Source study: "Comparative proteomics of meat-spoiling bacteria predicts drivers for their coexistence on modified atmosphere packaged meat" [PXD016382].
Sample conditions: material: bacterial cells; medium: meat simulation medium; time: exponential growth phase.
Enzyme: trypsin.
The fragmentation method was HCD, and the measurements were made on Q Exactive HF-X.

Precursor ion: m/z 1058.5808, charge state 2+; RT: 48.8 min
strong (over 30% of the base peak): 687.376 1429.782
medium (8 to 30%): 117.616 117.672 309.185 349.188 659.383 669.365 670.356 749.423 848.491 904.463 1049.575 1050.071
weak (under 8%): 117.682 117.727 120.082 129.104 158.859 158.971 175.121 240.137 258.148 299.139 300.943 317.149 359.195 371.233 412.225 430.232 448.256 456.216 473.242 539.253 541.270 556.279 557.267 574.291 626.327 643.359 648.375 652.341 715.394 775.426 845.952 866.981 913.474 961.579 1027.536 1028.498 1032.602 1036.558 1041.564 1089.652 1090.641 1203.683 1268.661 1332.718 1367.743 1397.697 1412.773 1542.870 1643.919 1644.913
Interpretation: KETNTLPENGAIVTSIVSSR
Estimated probability: 99%
Competing matches: none in contention
Molecular formula: C89H154N26O33 | Intensity explained: 71% | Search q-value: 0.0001 | Measured neutral mass: 2115.147 Da
Fragment ions:
175.121  y1
240.137  b2-H2O
258.148  b2
299.139  internal TNT-H2O
317.149  internal TNT
349.188  y3
359.195  b3
430.232  internal TNTL
448.256  y4
456.216  b4-NH3
473.242  b4
556.279  b5-H2O
557.267  b5-NH3
574.291  b5
626.327  b12-NH3²⁺
648.375  y6
659.383  a6
669.365  b6-H2O
670.356  b6-NH3
687.376  b6
715.394  y14²⁺
749.423  y7
848.491  y8
913.474  b8
961.579  y9
1049.575  precursor-H2O²⁺
1050.071  precursor-NH3²⁺
1203.683  y12
1268.661  b12
1332.718  y13
1367.743  b13
1429.782  y14
1542.870  y15
1643.919  y16
1644.913  y16+i